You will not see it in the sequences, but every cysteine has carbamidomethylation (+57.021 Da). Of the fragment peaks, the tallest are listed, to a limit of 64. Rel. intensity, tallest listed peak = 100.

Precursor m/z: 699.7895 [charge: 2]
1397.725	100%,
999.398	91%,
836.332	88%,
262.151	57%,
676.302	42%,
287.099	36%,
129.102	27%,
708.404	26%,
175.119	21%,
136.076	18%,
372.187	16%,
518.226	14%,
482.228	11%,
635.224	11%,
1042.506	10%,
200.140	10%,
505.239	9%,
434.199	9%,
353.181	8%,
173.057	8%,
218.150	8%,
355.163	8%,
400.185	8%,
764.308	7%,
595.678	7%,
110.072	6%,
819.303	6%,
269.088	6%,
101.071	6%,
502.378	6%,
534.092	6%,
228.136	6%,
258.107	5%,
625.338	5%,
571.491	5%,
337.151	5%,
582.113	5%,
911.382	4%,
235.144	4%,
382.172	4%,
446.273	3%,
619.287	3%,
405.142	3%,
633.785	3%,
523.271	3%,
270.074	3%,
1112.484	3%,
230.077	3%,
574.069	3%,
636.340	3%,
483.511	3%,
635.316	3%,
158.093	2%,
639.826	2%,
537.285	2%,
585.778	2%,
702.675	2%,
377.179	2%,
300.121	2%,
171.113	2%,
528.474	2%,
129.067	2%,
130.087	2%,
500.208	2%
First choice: GDNLYCGNAGDSR 99%
Modified residues: only the fixed ones
Elemental formula: C54H83N19O23S
Precursor error: +1.0 ppm
Bonds covered: 11 of 12
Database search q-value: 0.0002
Source protein: protein-serine/threonine phosphatase (Tb11.01.6540, Q381U4)
Organism: Trypanosoma brucei
Residues whose order the peaks leave open: G1-D2
Peak assignments: 175.119 is y1 | 262.151 is y2 | 377.179 is y3 | 434.199 is y4 | 505.239 is y5 | 619.287 is y6 | 676.302 is y7 | 836.332 is y8 | 999.398 is y9 | 500.208 is y9²⁺ | 1112.484 is y10 | 173.057 is b2 | 287.099 is b3 | 400.185 is b4 | 158.093 is y1-NH3 | 819.303 is y8-NH3 | 269.088 is b3-H2O | 270.074 is b3-NH3 | 382.172 is b4-H2O | 372.187 is a4 | 101.071 is AG-CO internal | 129.067 is AG internal | 200.140 is NL-CO internal | 228.136 is NL internal | 230.077 is DN internal | 136.076 is Imm-Y

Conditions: Biological source: Trypanosoma brucei. Sample details: material: cells; time: bloodstream form. Protease for the digest: trypsin. The experiment used Q Exactive as its mass spectrometer. Note that fragments of known charge are reported as if singly charged.